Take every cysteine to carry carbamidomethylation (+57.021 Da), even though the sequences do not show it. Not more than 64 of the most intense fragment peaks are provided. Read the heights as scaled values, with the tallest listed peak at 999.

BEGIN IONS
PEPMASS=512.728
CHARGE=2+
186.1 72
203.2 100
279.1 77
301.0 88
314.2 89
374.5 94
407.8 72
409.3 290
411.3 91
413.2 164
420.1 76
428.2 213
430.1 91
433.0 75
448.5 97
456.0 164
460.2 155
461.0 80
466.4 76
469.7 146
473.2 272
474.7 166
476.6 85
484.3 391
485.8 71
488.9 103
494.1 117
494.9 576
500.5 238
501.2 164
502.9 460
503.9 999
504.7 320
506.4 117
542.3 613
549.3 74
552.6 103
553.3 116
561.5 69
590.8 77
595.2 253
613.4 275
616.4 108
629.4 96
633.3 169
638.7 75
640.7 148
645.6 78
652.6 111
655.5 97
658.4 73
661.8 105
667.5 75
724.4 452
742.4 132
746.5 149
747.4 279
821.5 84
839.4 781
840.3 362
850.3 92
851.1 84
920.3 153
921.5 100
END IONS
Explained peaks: 409.3: y3+ | 595.2: y4+ | 724.4: y5+ | 839.4: y6+ | 420.1: y6++ | 456.0: y7++ | 186.1: b2+ | 301.0: b3+ | 430.1: b4+ | 616.4: b5+ | 850.3: b7+ | 413.2: b4-NH3+ | 503.9: precursor-H2O++ | 840.3: y6+ 13C
Suggested sequence: NADEWYAR - very strong, 99%
Modified residues: none; Chemical formula: C45H61N13O15; Explained intensity: 34%; Backbone bonds with an ion: 6 of 7; Species: Ceratopteris richardii; Precursor neutral mass: 1023.441 Da; Residues the ladder does not order: Y6-A7

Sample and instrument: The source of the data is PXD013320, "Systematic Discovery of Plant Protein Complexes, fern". The specimen is from Ceratopteris richardii. The sample: run type: fraction series; material: frond extract; extract: native extract, size exclusion chromatography. Protease used: trypsin. Measured on Orbitrap Fusion. Expect fragment mass errors of up to 0.5 m/z.